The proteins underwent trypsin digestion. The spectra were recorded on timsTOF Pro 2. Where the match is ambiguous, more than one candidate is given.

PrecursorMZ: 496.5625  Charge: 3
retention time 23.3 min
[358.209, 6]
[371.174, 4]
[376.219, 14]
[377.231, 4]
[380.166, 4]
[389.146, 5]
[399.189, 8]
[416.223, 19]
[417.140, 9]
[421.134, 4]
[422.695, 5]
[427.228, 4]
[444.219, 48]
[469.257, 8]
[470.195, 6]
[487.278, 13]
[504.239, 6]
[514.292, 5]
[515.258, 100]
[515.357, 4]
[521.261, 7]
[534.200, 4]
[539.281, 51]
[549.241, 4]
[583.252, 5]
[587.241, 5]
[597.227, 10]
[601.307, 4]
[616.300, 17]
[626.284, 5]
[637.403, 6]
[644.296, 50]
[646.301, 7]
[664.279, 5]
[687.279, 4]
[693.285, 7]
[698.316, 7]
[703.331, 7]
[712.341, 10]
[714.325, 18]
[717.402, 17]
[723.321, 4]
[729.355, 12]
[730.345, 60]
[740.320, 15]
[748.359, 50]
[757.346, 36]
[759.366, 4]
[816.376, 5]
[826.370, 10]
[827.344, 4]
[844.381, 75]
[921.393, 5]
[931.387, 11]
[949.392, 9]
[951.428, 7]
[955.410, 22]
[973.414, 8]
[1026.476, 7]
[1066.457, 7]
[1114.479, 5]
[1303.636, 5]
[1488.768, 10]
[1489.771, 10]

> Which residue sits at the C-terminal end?
Lysine, K.

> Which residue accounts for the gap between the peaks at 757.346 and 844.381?
The gap is 87.035, which matches serine (S), residue mass 87.032.

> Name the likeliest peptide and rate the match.
SRAEAESW[Dioxidation]YQTK (strong, 90%)

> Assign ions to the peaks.
376.219 is y3 | 539.281 is y4 | 757.346 is y5 | 844.381 is y6 | 422.695 is y6++ | 973.414 is y7 | 444.219 is b4 | 515.258 is b5 | 644.296 is b6 | 949.392 is b8 | 358.209 is y3-H2O | 740.320 is y5-NH3 | 826.370 is y6-H2O | 827.344 is y6-NH3 | 955.410 is y7-H2O | 626.284 is b6-H2O | 931.387 is b8-H2O | 416.223 is a4 | 616.300 is a6 | 597.227 is internal SW[Dioxidation]YQ